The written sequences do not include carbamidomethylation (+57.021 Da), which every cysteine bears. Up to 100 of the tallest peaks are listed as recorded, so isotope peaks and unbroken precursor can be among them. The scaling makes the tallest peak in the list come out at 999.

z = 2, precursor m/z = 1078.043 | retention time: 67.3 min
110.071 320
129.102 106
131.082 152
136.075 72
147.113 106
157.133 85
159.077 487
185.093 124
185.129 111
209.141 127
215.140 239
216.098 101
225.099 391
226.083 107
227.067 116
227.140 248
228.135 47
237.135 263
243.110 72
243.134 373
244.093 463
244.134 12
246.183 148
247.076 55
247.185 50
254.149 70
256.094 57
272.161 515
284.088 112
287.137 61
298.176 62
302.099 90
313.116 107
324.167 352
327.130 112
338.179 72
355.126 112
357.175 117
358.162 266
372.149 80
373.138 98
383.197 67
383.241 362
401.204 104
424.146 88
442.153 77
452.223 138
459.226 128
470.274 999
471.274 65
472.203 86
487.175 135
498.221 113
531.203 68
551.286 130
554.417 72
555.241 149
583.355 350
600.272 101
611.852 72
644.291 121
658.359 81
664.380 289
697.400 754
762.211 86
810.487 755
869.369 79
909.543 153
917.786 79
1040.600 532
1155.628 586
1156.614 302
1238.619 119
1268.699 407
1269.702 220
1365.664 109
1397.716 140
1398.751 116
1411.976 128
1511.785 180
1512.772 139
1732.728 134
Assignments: Imm-H at 110.071, y1-H2O at 129.102, a2 at 131.082, y1 at 147.113, int AL-CO at 157.133, b2 at 159.077, int AL at 185.129, int HV-CO at 209.141, int LE-CO at 215.140, int NE-CO at 216.098, int SH at 225.099, int NE-H2O at 226.083, int IN at 228.135, int HV at 237.135, int GAN at 243.110, int LE at 243.134, int NE at 244.093, y2 at 246.183, int DM at 247.076, y2 isotope at 247.185, b3-H2O at 254.149, b3 at 272.161, int EDG-H2O at 284.088, int EDG at 302.099, int SHV at 324.167, int NEI at 357.175, int LED at 358.162, int GANE at 372.149, int EDGA at 373.138, b4-H2O at 383.197, y3 at 383.241, b4 at 401.204, int NISH at 452.223, int IDMV at 459.226, y4 at 470.274, y4 isotope at 471.274, int NEID at 472.203, b5-H2O at 498.221, b6-H2O at 555.241, y5 at 583.355, b7 at 644.291, y6 at 697.400, y7 at 810.487, b9-H2O at 869.369, y8 at 909.543, y9 at 1040.600, y10 at 1155.628, y11 at 1268.699, y11 isotope at 1269.702, y13 at 1511.785
Call: SALEDGANEIDMVINISHVK
Certainty: 0.99
Close rivals: none in contention
PTMs: none
Matched intensity: 77%
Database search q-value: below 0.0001
Protein match: Deoxyribose-phosphate aldolase (deoC, A0AAE6IUU8)
Protein positions: 81-100
Precursor neutral mass: 2154.071 Da
Order not fixed by the main ion series: S1-A2, D5-A7, N8-E9

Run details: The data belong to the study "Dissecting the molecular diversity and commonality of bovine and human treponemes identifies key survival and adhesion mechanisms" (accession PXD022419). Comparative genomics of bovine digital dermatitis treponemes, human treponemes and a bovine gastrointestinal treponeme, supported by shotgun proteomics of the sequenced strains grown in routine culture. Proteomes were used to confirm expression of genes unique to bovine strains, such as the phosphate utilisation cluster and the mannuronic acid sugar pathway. The sample: material: cell pellet. The proteins had been digested by trypsin. Measured on Q Exactive.